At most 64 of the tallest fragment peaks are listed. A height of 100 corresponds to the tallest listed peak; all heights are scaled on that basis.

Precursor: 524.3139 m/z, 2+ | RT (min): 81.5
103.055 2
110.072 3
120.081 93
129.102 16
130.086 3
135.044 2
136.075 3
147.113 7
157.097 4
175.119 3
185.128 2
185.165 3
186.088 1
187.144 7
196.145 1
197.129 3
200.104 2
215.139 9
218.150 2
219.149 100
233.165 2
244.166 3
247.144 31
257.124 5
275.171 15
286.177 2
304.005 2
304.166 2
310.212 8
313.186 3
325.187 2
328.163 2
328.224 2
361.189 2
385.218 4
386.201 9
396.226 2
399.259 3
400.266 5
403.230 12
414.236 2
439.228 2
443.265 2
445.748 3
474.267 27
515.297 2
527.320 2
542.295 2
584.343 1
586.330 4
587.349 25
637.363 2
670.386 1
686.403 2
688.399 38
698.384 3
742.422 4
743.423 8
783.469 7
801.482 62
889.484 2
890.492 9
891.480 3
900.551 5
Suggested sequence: FVLTLAQGAK
Confidence: secure, 99%
Elemental formula: C49H82N12O13 | Theoretical neutral mass: 1046.6124 Da | Mass error: +0.8 ppm | Explained intensity: 86% | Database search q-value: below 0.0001
Labelled peaks:
103.055 2 unknown
110.072 3 unknown
120.081 93 immonium F
129.102 16 y1-H2O
130.086 3 y1-NH3
135.044 2 unknown
136.075 3 unknown
147.113 7 y1
157.097 4 unknown
175.119 3 unknown
185.128 2 internal LA
185.165 3 unknown
186.088 1 internal QG
187.144 7 internal LT-CO
196.145 1 unknown
197.129 3 internal LT-H2O
200.104 2 internal AQ
215.139 9 internal LT
218.150 2 y2
219.149 100 a2
233.165 2 unknown
244.166 3 unknown
247.144 31 b2
257.124 5 internal AQG
275.171 15 y3
286.177 2 internal TLA
304.005 2 unknown
304.166 2 unknown
310.212 8 internal LTL-H2O
313.186 3 internal LAQ
325.187 2 unknown
328.163 2 internal AQGA
328.224 2 internal LTL
361.189 2 unknown
385.218 4 y4-H2O
386.201 9 y4-NH3
396.226 2 unknown
399.259 3 internal LTLA
400.266 5 unknown
403.230 12 y4
414.236 2 internal TLAQ
439.228 2 unknown
443.265 2 b4-H2O
445.748 3 unknown
474.267 27 y5
515.297 2 unknown
527.320 2 unknown
542.295 2 unknown
584.343 1 unknown
586.330 4 unknown
587.349 25 y6
637.363 2 unknown
670.386 1 y7-H2O
686.403 2 unknown
688.399 38 y7
698.384 3 unknown
742.422 4 unknown
743.423 8 unknown
783.469 7 y8-H2O
801.482 62 y8
889.484 2 unknown
890.492 9 unknown
891.480 3 unknown
900.551 5 y9

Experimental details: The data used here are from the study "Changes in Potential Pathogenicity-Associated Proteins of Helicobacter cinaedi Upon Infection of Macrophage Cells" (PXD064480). The sample was prepared from Helicobacter cinaedi CCUG 18818 = ATCC BAA-847. Proteolytic enzyme: trypsin. The data come from Q Exactive HF.